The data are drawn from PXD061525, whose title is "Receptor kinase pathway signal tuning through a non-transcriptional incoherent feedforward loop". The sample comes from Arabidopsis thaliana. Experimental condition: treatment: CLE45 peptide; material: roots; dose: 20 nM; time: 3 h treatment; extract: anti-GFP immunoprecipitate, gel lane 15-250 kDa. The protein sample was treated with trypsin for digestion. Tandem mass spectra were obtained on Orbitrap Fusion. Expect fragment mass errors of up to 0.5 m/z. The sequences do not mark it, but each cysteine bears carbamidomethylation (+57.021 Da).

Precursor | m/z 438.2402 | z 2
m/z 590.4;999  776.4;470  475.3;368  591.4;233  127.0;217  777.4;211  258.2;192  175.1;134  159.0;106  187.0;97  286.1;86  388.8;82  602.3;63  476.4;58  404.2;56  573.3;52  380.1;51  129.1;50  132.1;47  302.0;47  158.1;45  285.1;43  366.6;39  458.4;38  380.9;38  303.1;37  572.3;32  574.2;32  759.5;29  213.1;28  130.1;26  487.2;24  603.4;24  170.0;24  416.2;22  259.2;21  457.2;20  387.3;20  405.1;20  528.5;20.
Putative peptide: VWDATKR [0.99]
Mods: none; Formula: C39H62N12O11; Explained intensity: 76%; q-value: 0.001; Observed mass: 874.466 Da
Fragment assignments:
| m/z | ion |
|---|---|
| 175.1 | y1 |
| 404.2 | y3 |
| 475.3 | y4 |
| 590.4 | y5 |
| 776.4 | y6 |
| 388.8 | y6^2+ |
| 286.1 | b2 |
| 158.1 | y1-17 |
| 387.3 | y3-17 |
| 457.2 | y4-18 |
| 458.4 | y4-17 |
| 572.3 | y5-18 |
| 759.5 | y6-17 |
| 258.2 | a2 |
| 159.0 | W immonium |
| 405.1 | y3 M+1 |
| 476.4 | y4 M+1 |
| 591.4 | y5 M+1 |
| 777.4 | y6 M+1 |